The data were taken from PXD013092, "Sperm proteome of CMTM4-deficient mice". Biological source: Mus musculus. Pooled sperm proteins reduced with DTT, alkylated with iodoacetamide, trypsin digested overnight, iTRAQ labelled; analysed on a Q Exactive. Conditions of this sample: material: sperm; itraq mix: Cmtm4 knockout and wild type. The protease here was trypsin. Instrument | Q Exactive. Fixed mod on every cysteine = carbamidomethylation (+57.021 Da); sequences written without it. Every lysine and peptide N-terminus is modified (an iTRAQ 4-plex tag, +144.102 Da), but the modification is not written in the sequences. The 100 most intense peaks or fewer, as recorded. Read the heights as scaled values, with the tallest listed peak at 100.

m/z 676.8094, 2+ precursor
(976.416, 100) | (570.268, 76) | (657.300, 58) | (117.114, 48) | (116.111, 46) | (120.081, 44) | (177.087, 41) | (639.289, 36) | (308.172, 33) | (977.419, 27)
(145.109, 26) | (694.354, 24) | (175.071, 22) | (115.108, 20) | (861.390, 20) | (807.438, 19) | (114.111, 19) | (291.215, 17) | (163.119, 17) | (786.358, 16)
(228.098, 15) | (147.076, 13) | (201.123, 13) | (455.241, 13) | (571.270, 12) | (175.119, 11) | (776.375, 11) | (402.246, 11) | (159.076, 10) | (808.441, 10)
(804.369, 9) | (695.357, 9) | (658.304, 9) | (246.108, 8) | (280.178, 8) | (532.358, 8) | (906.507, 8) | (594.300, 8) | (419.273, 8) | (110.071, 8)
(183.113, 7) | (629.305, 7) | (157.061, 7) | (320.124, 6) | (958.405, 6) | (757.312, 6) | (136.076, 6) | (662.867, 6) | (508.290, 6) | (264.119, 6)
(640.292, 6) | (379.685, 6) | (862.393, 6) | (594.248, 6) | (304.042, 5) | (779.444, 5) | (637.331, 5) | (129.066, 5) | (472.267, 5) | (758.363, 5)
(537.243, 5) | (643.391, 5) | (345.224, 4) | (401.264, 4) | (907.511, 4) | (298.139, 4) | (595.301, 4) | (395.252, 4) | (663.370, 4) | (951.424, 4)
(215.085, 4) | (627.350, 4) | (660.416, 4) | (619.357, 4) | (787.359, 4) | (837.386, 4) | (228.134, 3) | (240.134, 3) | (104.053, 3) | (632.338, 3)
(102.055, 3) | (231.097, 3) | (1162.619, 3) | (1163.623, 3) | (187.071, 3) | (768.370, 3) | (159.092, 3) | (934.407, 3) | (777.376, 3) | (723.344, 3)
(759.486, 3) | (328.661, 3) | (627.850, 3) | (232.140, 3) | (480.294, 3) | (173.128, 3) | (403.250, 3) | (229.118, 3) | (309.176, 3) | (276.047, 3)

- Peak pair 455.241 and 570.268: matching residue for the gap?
  The gap amounts to 115.027; the matching residue is aspartate (D) at residue mass 115.027.

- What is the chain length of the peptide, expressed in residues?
  11 residues in total.

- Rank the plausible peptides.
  {"YFDSFGDLSSA": "almost certain"}

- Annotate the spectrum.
  177.087	y2
264.119	y3
308.172	b1
455.241	b2
570.268	b3
657.300	b4
804.369	b5
861.390	b6
976.416	b7
159.076	y2-H2O
246.108	y3-H2O
639.289	b4-H2O
786.358	b5-H2O
958.405	b7-H2O
280.178	a1
629.305	a4
776.375	a5
147.076	SS-CO internal
157.061	SS-H2O internal
173.128	LS-CO internal
175.071	SS internal
183.113	LS-H2O internal
201.123	LS internal
229.118	DL internal
320.124	FGD internal
120.081	Imm-F
136.076	Imm-Y
145.109	tag ion
114.111	reporter ion
115.108	reporter ion
116.111	reporter ion
117.114	reporter ion
309.176	b1 M+1
571.270	b3 M+1
640.292	b4-H2O M+1
658.304	b4 M+1
777.376	a5 M+1
787.359	b5-H2O M+1
862.393	b6 M+1
977.419	b7 M+1

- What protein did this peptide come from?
  Hemoglobin subunit beta-2 (Hbb-b2, P02089), residues 42 to 52; number of other genes with the same peptide: 6.

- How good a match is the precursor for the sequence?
  The calculated m/z comes out at 676.8100, for an error of -0.8 ppm.

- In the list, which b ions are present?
  b1, b2, b3, b4, b5, b6 and b7.